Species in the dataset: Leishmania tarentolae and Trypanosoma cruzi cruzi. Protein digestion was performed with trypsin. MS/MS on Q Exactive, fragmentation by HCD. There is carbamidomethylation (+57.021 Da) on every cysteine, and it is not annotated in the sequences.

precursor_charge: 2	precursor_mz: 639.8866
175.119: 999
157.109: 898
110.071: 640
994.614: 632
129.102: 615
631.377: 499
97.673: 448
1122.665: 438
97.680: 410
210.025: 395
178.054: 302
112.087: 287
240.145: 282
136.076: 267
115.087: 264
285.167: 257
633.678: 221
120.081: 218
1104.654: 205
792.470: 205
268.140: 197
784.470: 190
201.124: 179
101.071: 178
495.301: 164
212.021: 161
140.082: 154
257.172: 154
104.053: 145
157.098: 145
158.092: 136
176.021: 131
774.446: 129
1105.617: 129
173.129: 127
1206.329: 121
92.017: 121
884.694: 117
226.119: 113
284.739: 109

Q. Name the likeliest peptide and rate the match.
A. RQPLPLSLQAR
Estimated probability: 99%

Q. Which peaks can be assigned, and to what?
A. 175.119: y1, 784.470: y7, 994.614: y9, 1122.665: y10, 285.167: b2, 495.301: b4, 792.470: b7, 1104.654: b10, 157.109: y1-H2O, 158.092: y1-NH3, 268.140: b2-NH3, 257.172: a2, 631.377: precursor-NH3 2+, 101.071: Q immonium, 112.087: R-NH3 immonium